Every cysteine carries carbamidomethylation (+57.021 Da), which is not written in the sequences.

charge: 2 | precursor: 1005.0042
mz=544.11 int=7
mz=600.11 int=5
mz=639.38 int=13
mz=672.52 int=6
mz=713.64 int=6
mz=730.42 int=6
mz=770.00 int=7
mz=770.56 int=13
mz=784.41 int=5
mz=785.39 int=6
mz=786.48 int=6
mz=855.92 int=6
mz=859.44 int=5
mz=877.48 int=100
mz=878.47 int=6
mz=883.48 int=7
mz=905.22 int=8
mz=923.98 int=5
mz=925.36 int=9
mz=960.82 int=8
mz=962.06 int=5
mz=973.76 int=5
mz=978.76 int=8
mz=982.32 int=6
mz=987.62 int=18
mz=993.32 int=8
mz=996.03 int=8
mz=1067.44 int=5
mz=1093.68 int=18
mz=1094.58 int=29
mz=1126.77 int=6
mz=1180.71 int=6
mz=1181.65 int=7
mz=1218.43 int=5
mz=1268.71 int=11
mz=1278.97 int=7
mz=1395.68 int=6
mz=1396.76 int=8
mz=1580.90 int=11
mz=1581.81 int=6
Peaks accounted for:
mz,ion
639.38,y5
770.56,y6
883.48,y7
905.22,y16(2+)
996.03,prec-18(2+)
1093.68,y9
1126.77,b11
1180.71,y10
1395.68,y12
1580.90,y14
1581.81,y14 iso1
Sequence: TVVEGQQSSPILMESFEK [99%]
Chemical formula: C87H141N21O31S
Calculated monoisotopic mass: 2007.9823 Da
Error: +5.7 ppm
Intensity explained: 24%
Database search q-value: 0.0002
Order not shown by the fragments: T1-V2, V3-E4, G5-Q6, Q7-S8, P10-I11, E14-K18

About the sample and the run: Sample origin: Arabidopsis thaliana. Sample conditions: strain: Col-0; material: seedlings; time: 12 days growth; extract: Strep-Tactin affinity purification of TST-AGO1 complexes. The protease used was trypsin. Measured on Orbitrap Fusion (CID). Expect fragment mass errors of up to 0.5 m/z.